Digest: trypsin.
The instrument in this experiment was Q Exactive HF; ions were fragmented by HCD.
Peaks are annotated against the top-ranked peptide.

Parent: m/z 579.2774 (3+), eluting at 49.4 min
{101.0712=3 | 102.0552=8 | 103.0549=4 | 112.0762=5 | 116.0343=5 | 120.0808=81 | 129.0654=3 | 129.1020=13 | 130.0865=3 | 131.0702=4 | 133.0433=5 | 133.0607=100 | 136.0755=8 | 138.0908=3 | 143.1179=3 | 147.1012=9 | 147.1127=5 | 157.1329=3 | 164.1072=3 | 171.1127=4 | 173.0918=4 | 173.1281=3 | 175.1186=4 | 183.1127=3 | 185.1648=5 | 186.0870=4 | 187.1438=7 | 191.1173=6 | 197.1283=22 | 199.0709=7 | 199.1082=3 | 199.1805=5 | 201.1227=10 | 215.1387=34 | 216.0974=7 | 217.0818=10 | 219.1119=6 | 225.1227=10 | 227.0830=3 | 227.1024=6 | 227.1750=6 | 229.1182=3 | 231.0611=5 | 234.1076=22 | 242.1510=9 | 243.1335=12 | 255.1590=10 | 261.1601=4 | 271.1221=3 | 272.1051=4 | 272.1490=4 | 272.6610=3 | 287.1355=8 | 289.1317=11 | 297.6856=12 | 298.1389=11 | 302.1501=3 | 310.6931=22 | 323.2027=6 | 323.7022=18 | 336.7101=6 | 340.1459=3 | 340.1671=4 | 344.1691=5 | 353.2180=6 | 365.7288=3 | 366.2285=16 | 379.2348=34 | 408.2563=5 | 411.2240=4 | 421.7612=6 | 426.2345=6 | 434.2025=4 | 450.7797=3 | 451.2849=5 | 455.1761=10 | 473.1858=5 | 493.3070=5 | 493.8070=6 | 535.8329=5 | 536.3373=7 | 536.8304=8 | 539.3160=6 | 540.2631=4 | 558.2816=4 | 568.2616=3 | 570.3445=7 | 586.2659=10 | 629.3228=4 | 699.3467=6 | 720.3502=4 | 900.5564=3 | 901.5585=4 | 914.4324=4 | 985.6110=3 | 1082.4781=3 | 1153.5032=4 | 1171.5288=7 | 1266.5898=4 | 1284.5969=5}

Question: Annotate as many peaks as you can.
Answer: 133.0607: y1 +N, 234.1076: y2 +T, 243.1335: b2 +EL, 473.1858: b4 +DD, 586.2659: b5 +I, 1171.5288: b10, 1284.5969: b11 +I, 116.0343: y1-NH3, 216.0974: y2-H2O, 217.0818: y2-NH3, 287.1355: y3-H2O, 434.2025: y4-H2O, 225.1227: b2-H2O, 340.1459: b3-H2O, 455.1761: b4-H2O, 568.2616: b5-H2O, 1082.4781: b9-H2O, 1153.5032: b10-H2O, 1266.5898: b11-H2O, 102.0552: a1, 215.1387: a2, 173.0918: internal AT, 191.1173: internal FA-CO, 199.1082: internal PE-CO, 201.1227: internal LD-CO, 219.1119: internal FA, 227.1024: internal PE, 229.1182: internal LD, 231.0611: internal DD, 261.1601: internal IF, 289.1317: internal C[Carbamidomethyl]K, 298.1389: internal PEA, 411.2240: internal PEAI, 426.2345: internal KPEA, 629.3228: internal PEAIFA, 120.0808: imm F, 133.0433: imm C(cam)

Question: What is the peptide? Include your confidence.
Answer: ELDDIC[Carbamidomethyl]KPEAIFATN - 99%

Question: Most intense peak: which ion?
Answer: The peak at m/z 133.0607 is the ion y1, which here means the last residue (N), charge 1+.

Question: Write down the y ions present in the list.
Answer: y1 and y2.

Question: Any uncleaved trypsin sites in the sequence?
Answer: Count: 0.